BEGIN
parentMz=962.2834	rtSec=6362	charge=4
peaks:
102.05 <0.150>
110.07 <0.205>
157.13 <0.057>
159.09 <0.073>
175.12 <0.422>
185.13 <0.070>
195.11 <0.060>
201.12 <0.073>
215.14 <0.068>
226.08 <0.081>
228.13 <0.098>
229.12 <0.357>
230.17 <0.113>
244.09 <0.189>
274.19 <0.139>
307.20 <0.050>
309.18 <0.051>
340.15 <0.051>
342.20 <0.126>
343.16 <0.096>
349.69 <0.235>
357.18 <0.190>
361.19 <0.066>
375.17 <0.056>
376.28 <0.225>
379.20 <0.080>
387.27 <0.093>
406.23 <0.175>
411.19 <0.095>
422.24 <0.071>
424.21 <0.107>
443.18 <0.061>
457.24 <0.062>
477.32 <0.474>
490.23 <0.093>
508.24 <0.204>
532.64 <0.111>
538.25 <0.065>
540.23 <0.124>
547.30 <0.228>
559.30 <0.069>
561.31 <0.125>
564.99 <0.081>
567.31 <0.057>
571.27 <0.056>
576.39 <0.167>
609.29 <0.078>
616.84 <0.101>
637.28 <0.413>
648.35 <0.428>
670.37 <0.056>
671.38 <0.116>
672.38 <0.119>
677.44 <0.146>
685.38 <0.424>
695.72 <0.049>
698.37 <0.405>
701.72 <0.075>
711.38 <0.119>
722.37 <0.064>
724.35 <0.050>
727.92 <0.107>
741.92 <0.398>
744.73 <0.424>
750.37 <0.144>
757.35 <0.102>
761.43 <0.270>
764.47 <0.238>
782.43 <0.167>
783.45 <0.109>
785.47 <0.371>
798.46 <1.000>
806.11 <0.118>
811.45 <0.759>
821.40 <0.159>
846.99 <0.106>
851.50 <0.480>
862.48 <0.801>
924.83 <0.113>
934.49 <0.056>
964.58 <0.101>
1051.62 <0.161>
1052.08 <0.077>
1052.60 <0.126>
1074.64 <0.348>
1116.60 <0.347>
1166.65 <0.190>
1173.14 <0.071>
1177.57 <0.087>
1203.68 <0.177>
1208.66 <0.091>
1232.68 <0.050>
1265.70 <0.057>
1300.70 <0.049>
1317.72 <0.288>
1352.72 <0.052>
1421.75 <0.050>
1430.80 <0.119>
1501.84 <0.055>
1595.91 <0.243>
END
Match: (+229.16)-TTEHIPPQVHLLPPPSEELALNELVTLTC(+57.02)LVR
How sure: confident, 99%
Mods: a TMT 6/10/11-plex tag on the N-terminus and carbamidomethylation on C29
Chemical formula: C170[13C]4H286N43[15N]O51S
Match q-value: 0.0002
Residues the ladder does not order: T1-E3, P6-Q8, P14-E17, L24-V25
Annotated peaks: 798.46 = b12++, 862.48 = y7, 811.45 = b5, 648.35 = y5, 744.73 = b18+++, 685.38 = b10++, 175.12 = y1, 637.28 = internal PPPSEE, 698.37 = b4, 741.92 = b11++, 1074.64 = y9, 1116.60 = b18++, 1317.72 = y11, 761.43 = y6, 1595.91 = b12, 349.69 = b4++, 547.30 = y4, 110.07 = imm(H), 508.24 = internal PPPSE, 357.18 = internal LNE, 244.09 = internal NE, 1203.68 = y10, 406.23 = b5++, 782.43 = b19+++, 102.05 = imm(E), 274.19 = y2, 342.20 = internal ELV, 561.31 = b3, 540.23 = internal PPSEE, 672.38 = internal PPQVHL, 1430.80 = y12, 806.11 = b20+++, 230.17 = tag ion, 924.83 = b23+++, 532.64 = b12+++, 846.99 = b13++, 616.84 = b9++, 228.13 = internal QV, 411.19 = internal PPSE, 387.27 = y3, 1208.66 = b20++, 564.99 = b13+++, 226.08 = internal NE-H2O, 379.20 = internal PPPS, 1052.08 = b17++, 701.72 = b17+++, 201.12 = internal VT, 1173.14 = b19++, 422.24 = internal PPQV, 185.13 = internal LA, 559.30 = internal PPQVH, 215.14 = internal TL, 443.18 = internal PSEE, 195.11 = internal PP, 157.13 = internal LA-CO, 567.31 = b8++, 375.17 = internal LTC(+57.02), 670.37 = a4, 1501.84 = y13, 1352.72 = b10-NH3, 1232.68 = b9, 1300.70 = y11-NH3

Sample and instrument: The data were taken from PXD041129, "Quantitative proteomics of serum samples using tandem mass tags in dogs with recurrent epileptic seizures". The sample is from Canis lupus. The sample: material: serum. Cleaved with trypsin. The instrument in this experiment was Q Exactive.